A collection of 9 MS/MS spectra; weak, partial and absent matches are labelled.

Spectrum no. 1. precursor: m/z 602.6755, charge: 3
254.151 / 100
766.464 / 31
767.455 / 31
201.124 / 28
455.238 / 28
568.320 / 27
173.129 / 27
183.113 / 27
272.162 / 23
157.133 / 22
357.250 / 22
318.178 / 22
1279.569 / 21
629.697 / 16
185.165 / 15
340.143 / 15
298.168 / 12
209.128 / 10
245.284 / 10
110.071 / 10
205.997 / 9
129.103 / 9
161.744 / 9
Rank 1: LSAIQN[Deamidated]ADLIVVLHNGK
Probability correct: 60%
Other contenders: LSAIQ[Deamidated]NADLIVVLHNGK (30%)
Fragment annotation (top candidate): 110.071 imm H; 129.103 y1-H2O; 173.129 a2; 183.113 b2-H2O; 201.124 b2; 254.151 b3-H2O; 272.162 b3; 318.178 y3; 455.238 y4; 568.320 y5; 766.464 y7

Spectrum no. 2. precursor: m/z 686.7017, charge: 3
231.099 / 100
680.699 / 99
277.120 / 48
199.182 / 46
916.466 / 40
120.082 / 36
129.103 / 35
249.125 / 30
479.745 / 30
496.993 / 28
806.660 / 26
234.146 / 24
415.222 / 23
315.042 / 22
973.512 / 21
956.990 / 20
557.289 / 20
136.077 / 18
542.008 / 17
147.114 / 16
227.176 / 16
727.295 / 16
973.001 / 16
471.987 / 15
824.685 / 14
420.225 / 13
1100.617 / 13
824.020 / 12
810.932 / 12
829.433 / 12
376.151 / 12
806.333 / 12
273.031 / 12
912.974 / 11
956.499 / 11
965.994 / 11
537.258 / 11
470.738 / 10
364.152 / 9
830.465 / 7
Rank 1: ILNLRVFEDESGKHWSK
Probability correct: 99%
Matched intensity: 61%
Fragment annotation: 120.082 imm F; 129.103 y1-H2O; 147.114 y1; 199.182 a2; 227.176 b2; 234.146 y2; 249.125 internal FE-CO; 277.120 internal FE; 415.222 y7²⁺; 420.225 y3; 470.738 y8-H2O²⁺; 479.745 y8²⁺; 537.258 y9²⁺; 557.289 y4; 680.699 p-H2O³⁺; 810.932 b14-H2O²⁺; 829.433 y7; 912.974 b15²⁺; 916.466 y15²⁺; 956.499 b16²⁺; 973.001 y16²⁺; 1100.617 b9

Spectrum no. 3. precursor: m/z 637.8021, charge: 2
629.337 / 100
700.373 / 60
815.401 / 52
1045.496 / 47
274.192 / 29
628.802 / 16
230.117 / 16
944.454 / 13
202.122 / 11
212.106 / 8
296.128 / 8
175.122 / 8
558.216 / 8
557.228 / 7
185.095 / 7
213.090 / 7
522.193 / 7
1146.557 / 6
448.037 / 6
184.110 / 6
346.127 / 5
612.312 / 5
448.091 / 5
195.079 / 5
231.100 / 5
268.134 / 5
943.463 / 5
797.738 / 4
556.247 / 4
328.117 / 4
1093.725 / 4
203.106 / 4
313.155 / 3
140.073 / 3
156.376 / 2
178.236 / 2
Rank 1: QTTQ[Deamidated]DAPEEVR
Probability correct: 99%
Matched intensity: 85%
Fragment annotation: 175.122 y1; 185.095 internal TT-H2O; 202.122 a2; 203.106 internal TT; 212.106 b2-H2O; 213.090 b2-NH3; 230.117 b2; 231.100 internal TQ[Deamidated]; 274.192 y2; 313.155 b3-H2O; 328.117 internal TQ[Deamidated]D-H2O; 346.127 internal TQ[Deamidated]D; 557.228 b5-H2O; 558.216 b5-NH3; 612.312 y5-NH3; 628.802 p-H2O²⁺; 629.337 y5; 700.373 y6; 815.401 y7; 944.454 y8; 1045.496 y9

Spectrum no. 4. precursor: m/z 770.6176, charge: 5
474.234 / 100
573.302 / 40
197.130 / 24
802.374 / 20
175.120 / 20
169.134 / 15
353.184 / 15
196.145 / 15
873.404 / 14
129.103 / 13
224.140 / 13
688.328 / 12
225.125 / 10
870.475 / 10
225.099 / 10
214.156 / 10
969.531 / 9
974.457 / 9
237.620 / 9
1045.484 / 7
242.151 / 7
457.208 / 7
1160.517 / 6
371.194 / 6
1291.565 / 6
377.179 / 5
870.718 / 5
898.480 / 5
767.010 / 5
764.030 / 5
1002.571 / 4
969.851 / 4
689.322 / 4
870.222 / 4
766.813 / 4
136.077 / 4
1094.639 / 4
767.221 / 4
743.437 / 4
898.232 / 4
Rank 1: QLEPVYNSLAKKYKGQKGLVIAKMDATANDVPSDR as its M+1 isotope
Probability correct: 90%
Matched intensity: 76%
Fragment annotation: 136.077 imm Y; 169.134 internal PV-CO; 175.120 y1; 197.130 internal PV; 214.156 a2; 224.140 b2-H2O; 225.125 b2-NH3; 237.620 y4²⁺; 242.151 b2; 353.184 b3-H2O; 371.194 b3; 377.179 y3; 457.208 y4-NH3; 474.234 y4; 573.302 y5; 688.328 y6; 766.813 p-H2O⁵⁺; 767.010 p-NH3⁵⁺; 802.374 y7; 873.404 y8; 974.457 y9; 1160.517 y11; 1291.565 y12

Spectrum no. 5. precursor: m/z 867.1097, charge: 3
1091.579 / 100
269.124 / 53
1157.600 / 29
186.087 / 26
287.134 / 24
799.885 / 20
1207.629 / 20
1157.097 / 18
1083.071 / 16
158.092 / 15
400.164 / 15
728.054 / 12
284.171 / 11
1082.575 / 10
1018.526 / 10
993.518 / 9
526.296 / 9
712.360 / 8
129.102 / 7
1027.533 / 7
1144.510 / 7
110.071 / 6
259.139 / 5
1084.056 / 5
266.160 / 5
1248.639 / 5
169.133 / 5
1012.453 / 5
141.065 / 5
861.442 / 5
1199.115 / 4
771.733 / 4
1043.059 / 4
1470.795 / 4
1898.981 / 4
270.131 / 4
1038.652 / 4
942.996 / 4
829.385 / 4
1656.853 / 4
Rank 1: NATMPVTMLIRVKTSEDADELHK
Probability correct: 90%
Matched intensity: 81%
Fragment annotation: 110.071 imm H; 129.102 y1-H2O; 158.092 a2; 186.087 b2; 259.139 a3; 266.160 y2-H2O; 269.124 b3-H2O; 284.171 y2; 287.134 b3; 400.164 b4-H2O; 526.296 y4; 712.360 y6; 771.733 y20³⁺; 861.442 p-NH3³⁺; 942.996 y16²⁺; 993.518 y17²⁺; 1043.059 y18²⁺; 1082.575 y19-H2O²⁺; 1083.071 y19-NH3²⁺; 1091.579 y19²⁺; 1144.510 y10; 1157.097 y20²⁺; 1157.600 y20²⁺+i; 1199.115 y21-NH3²⁺; 1207.629 y21²⁺

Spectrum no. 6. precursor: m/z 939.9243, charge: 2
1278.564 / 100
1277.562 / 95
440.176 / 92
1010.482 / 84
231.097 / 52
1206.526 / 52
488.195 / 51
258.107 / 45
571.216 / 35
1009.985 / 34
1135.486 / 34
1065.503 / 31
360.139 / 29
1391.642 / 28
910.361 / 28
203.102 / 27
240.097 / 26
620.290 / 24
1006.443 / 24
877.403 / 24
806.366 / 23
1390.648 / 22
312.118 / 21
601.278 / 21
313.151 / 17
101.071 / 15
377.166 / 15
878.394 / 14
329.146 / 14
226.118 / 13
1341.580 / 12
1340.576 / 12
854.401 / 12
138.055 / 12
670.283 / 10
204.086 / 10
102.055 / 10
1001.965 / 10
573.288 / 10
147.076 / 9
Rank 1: TEEQIAAEEAWNETEK as its M+1 isotope
Probability correct: 90%
Matched intensity: 60%
Fragment annotation: 101.071 imm Q; 102.055 imm E; 203.102 a2; 231.097 b2; 240.097 internal EQ-H2O; 258.107 internal EQ; 360.139 b3; 488.195 b4; 573.288 a5; 601.278 b5; 620.290 y5; 806.366 y6; 877.403 y7; 1006.443 y8; 1135.486 y9; 1206.526 y10; 1277.562 y11; 1278.564 y11+i; 1390.648 y12; 1391.642 y12+i

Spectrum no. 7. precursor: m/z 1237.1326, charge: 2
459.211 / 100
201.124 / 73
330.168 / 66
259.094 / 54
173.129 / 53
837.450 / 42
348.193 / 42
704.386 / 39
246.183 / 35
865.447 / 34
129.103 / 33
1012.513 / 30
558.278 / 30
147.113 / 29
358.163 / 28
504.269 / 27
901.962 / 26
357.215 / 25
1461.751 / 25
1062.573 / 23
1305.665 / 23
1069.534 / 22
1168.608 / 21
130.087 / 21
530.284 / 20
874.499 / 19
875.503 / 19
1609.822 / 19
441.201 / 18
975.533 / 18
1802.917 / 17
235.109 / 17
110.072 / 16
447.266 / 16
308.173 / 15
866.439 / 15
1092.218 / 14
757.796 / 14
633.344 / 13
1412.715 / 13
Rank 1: TVEEVLGHFGVNESTGLSLEQ[Deamidated]VK
Probability correct: 99%
Matched intensity: 86%
Fragment annotation: 110.072 imm H; 129.103 y1-H2O; 130.087 y1-NH3; 147.113 y1; 173.129 a2; 201.124 b2; 246.183 y2; 259.094 internal EE; 308.173 internal LGH; 330.168 b3; 357.215 y3-H2O; 358.163 internal VEE; 441.201 b4-H2O; 459.211 b4; 504.269 y4; 530.284 a5; 558.278 b5; 704.386 y6; 837.450 a8; 865.447 b8; 874.499 y8; 875.503 y8+i; 901.962 y17²⁺; 975.533 y9; 1012.513 b9; 1062.573 y10; 1069.534 b10; 1168.608 b11; 1305.665 y12; 1461.751 y14; 1802.917 y17

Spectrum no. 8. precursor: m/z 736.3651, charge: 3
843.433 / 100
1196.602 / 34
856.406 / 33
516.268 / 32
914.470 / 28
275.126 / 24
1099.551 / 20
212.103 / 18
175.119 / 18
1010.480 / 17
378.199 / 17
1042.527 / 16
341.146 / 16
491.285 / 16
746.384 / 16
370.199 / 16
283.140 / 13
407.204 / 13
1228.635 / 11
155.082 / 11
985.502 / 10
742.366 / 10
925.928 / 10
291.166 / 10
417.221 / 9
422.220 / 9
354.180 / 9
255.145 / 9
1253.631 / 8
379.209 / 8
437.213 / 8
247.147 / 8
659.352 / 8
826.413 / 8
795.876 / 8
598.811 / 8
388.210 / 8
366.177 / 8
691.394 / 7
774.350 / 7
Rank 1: HHLQPENPGPGGAAPSLEQNR as its M+1 isotope
Probability correct: 90%
Matched intensity: 82%
Fragment annotation: 155.082 internal PG; 175.119 y1; 212.103 internal NP; 275.126 b2; 283.140 internal PGGA; 341.146 internal PEN; 354.180 internal PGGAA; 366.177 internal NPGP; 370.199 b3-H2O; 379.209 internal HLQ; 388.210 b3; 417.221 y3; 422.220 y7²⁺; 437.213 internal PGPGGA; 516.268 b4; 598.811 y12²⁺; 659.352 y5; 742.366 b6; 746.384 y6; 826.413 y7-NH3; 843.433 y7; 856.406 b7; 914.470 y8; 985.502 y9; 1010.480 b9; 1042.527 y10; 1099.551 y11; 1196.602 y12; 1253.631 y13

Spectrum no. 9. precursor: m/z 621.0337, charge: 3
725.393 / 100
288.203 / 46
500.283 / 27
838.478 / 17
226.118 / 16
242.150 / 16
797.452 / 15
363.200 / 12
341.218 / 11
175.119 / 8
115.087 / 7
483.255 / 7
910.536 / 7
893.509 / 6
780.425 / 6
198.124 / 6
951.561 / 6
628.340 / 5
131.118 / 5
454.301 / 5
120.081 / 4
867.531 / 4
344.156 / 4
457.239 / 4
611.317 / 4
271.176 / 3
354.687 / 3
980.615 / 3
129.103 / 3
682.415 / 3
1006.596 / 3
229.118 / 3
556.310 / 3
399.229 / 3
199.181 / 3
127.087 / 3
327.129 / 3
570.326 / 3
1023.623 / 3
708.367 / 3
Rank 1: LQVLGK[Carbamyl]DLLLPQPDLR
Probability correct: 85%
Other contenders: [Carbamyl]-LQVLGKDLLLPQPDLR (10%)
Matched intensity: 89%
Fragment annotation (top candidate): 175.119 y1; 198.124 internal PQ-CO; 226.118 internal PQ; 229.118 internal DL; 242.150 b2; 271.176 y2-NH3; 288.203 y2; 341.218 b3; 344.156 internal GK[Carbamyl]D; 354.687 y6-NH3²⁺; 363.200 y6²⁺; 399.229 b7²⁺; 454.301 b4; 457.239 internal LGK[Carbamyl]D; 483.255 y4-NH3; 500.283 y4; 611.317 y5-NH3; 628.340 y5; 708.367 y6-NH3; 725.393 y6; 780.425 b7-NH3; 797.452 b7; 838.478 y7; 893.509 b8-NH3; 910.536 b8; 951.561 y8; 1006.596 b9-NH3; 1023.623 b9

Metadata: Taxonomy: Homo sapiens. Proteins were digested with trypsin. Fragment ions were generated by HCD.